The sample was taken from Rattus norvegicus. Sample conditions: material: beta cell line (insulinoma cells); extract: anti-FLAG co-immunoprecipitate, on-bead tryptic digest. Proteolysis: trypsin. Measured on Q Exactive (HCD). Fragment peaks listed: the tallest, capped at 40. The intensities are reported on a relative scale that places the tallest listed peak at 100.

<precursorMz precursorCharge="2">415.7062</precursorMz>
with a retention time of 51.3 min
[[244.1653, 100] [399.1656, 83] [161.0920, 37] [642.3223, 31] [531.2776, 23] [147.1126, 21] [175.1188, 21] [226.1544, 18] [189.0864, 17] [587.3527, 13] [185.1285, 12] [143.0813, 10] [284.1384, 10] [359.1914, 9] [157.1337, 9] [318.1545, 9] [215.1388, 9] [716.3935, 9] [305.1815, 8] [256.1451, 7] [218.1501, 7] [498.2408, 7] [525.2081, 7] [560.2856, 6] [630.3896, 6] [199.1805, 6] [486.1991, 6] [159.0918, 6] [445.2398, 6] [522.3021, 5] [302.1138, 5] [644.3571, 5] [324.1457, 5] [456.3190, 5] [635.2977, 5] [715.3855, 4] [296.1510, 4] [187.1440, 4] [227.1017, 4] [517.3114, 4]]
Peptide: TSPWDPK
Conf.: 0.98
Other possibilities: none in contention
Chemical formula: C38H55N9O12
Theoretical neutral mass: 829.3970 Da
Mass error: +1.0 ppm
Matched intensity: 58%
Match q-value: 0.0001
Protein match: Pre-rRNA-processing protein TSR1 homolog (Tsr1, D3ZEM8)
Protein positions: 519-525
Matched peaks:
[[244.1653, 100] [y2] [399.1656, 83] [internal PWD] [161.0920, 37] [a2] [642.3223, 31] [y5] [531.2776, 23] [?] [147.1126, 21] [y1] [175.1188, 21] [?] [226.1544, 18] [y2-H2O] [189.0864, 17] [b2] [587.3527, 13] [?] [185.1285, 12] [?] [143.0813, 10] [?] [284.1384, 10] [?] [359.1914, 9] [y3] [157.1337, 9] [?] [318.1545, 9] [?] [215.1388, 9] [?] [716.3935, 9] [?] [305.1815, 8] [?] [256.1451, 7] [?] [218.1501, 7] [?] [498.2408, 7] [?] [525.2081, 7] [?] [560.2856, 6] [?] [630.3896, 6] [?] [199.1805, 6] [?] [486.1991, 6] [internal SPWD] [159.0918, 6] [imm W] [445.2398, 6] [?] [522.3021, 5] [?] [302.1138, 5] [?] [644.3571, 5] [?] [324.1457, 5] [?] [456.3190, 5] [?] [635.2977, 5] [?] [715.3855, 4] [?] [296.1510, 4] [?] [187.1440, 4] [?] [227.1017, 4] [?] [517.3114, 4] [?]]